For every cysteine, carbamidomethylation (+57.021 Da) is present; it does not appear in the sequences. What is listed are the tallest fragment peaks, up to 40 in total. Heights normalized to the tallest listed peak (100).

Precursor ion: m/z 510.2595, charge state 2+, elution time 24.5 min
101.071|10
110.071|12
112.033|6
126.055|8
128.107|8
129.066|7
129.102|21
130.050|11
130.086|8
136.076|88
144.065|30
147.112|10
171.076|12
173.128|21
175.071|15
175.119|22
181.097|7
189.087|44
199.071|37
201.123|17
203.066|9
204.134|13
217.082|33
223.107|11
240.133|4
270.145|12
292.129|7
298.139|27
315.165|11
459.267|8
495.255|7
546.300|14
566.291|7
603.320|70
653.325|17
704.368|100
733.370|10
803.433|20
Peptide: DTVTGSGNLR
Match confidence: almost certain, 99%
Mods: none; Error: +0.1 ppm; Organism: Synechococcus elongatus; Observed mass: 1018.504 Da
Marked peaks: internal-TV-CO 173.128, y1 175.119, a2 189.087, b2-H2O 199.071, internal-TV 201.123, b2 217.082, b3-H2O 298.139, y4 459.267, y5 546.300, y6 603.320, y7 704.368, y8 803.433

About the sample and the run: The material is from Synechococcus elongatus PCC 7942 = FACHB-805. Isolated thylakoid membranes digested in-solution with trypsin (Rapigest, ammonium bicarbonate), C18 StageTip desalting; nanoLC-MS/MS on a Q Exactive in data-dependent top-10 mode; label-free quantification in Progenesis QI. Experimental condition: strain: PCC 7942; material: isolated thylakoid membranes; genotype: wild type; medium: BG11; treatment: growth light (40 µmol photons m-2 s-1); time: 14 days. Proteolysis was carried out with trypsin. Mass spectrometer used: Q Exactive.